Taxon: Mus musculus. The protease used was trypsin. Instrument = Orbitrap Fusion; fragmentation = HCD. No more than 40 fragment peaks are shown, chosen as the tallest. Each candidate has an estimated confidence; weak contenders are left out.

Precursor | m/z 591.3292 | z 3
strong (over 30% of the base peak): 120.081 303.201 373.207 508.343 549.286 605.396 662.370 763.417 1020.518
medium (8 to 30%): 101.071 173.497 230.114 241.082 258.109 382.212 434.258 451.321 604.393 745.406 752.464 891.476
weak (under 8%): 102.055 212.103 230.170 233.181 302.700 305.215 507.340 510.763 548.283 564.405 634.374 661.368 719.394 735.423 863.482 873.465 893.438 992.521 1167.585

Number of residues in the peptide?
The peptide is 10 residues long.

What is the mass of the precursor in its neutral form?
Neutral mass: 1770.966 Da; formula: (m/z − 1.00728) × 3.

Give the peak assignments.
y1 +K(tmtpro) at 451.321, y2 +G at 508.343, y3 +P at 605.396, y3 2+ at 303.201, y4 +F at 752.464, b1 +(tmtpro)-E at 434.258, b2 +D at 549.286, b3 +I at 662.370, b4 +T at 763.417, b5 +Q at 891.476, b6 +E at 1020.518, b7 +F at 1167.585, b4-H2O at 745.406, b5-H2O at 873.465, a3 at 634.374, a4 at 735.423, a5 at 863.482, a6 at 992.521, int(TQ-H2O) at 212.103, int(TQ) at 230.114, int(QE) at 258.109, imm Q at 101.071, imm E at 102.055, imm F at 120.081, cleaved tag at 305.215

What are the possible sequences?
{"(tmtpro)-EDITQEFPGK(tmtpro)": 0.99}

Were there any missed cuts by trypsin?
Zero.